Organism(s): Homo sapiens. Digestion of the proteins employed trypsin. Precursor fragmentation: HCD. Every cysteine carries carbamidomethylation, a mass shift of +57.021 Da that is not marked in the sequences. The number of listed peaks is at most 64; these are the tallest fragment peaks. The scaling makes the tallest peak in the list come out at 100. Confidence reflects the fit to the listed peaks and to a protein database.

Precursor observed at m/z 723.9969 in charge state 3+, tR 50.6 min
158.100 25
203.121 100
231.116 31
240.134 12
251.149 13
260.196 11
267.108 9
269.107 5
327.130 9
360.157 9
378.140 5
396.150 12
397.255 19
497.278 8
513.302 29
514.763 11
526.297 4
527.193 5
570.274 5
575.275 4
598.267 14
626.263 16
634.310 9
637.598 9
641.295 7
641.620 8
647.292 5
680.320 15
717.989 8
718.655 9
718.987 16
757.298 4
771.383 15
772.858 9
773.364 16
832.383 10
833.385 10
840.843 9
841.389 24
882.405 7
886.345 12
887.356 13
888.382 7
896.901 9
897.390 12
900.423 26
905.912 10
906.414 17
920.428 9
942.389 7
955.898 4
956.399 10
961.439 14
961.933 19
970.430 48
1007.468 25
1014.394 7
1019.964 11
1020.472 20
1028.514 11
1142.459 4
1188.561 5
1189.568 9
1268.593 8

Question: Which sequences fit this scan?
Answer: MVEEHMEQQKENMEHLK (near certain)

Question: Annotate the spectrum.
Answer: {"203.121": "a(2)", "231.116": "b(2)", "251.149": "int HL", "260.196": "y(2)", "267.108": "int EH", "269.107": "int HM", "360.157": "b(3)", "378.140": "int EEH-H2O", "396.150": "int EEH", "397.255": "y(3)", "514.763": "y(8) 2+", "526.297": "y(4)", "527.193": "int EEHM", "570.274": "y(9)-NH3 2+", "598.267": "a(5)", "626.263": "b(5)", "634.310": "y(10)-NH3 2+", "647.292": "y(15) 3+", "717.989": "p-H2O 3+", "757.298": "b(6)", "771.383": "y(6)", "772.858": "y(12) 2+", "832.383": "y(13)-H2O 2+", "841.389": "y(13) 2+", "882.405": "y(7)-H2O", "886.345": "b(7)", "887.356": "b(14) 2+", "896.901": "y(14)-H2O 2+", "897.390": "y(14)-NH3 2+", "900.423": "y(7)", "905.912": "y(14) 2+", "906.414": "y(14) 2+ M+1", "955.898": "b(15) 2+", "961.439": "y(15)-H2O 2+", "961.933": "y(15)-NH3 2+", "970.430": "y(15) 2+", "1014.394": "b(8)", "1019.964": "y(16) 2+", "1020.472": "y(16) 2+ M+1", "1028.514": "y(8)", "1142.459": "b(9)"}